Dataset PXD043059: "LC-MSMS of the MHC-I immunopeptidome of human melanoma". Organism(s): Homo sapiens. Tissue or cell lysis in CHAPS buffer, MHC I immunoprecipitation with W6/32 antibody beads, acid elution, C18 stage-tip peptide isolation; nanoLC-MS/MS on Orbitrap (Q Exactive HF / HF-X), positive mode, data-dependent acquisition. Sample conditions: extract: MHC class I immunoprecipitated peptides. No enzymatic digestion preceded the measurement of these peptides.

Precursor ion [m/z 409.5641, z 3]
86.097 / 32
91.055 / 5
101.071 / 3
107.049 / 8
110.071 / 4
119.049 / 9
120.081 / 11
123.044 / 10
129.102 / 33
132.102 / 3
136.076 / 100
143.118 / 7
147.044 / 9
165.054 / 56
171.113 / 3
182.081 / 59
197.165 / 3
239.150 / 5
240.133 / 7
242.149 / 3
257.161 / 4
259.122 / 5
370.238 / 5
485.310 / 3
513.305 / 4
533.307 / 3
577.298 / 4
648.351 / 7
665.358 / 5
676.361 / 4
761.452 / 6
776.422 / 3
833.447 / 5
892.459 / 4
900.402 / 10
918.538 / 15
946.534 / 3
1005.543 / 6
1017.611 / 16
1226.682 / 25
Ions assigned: 182.081 [y1+ +Y], 257.161 [b2+ +KQ], 370.238 [b3+ +L], 533.307 [b4+ +Y], 776.422 [b6+ +DK], 833.447 [b7+ +G], 946.534 [b8+ +L], 676.361 [y6-H2O+], 239.150 [b2-H2O+], 240.133 [b2-NH3+], 120.081 [b2-H2O++], 918.538 [a8+], 1226.682 [precursor+], 143.118 [internal-GL-CO], 171.113 [internal-GL], 242.149 [internal-QL], 86.097 [imm(L/I)], 101.071 [imm(Q)], 136.076 [imm(Y)]
Peptide call: KQLYDKGLVY [confident]
PTMs: none
Chemical formula: C58H91N13O16
Intensity explained: 59%
Backbone bonds with an ion: 7 of 9
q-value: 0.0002
Species: Homo sapiens
Observed mass: 1225.670 Da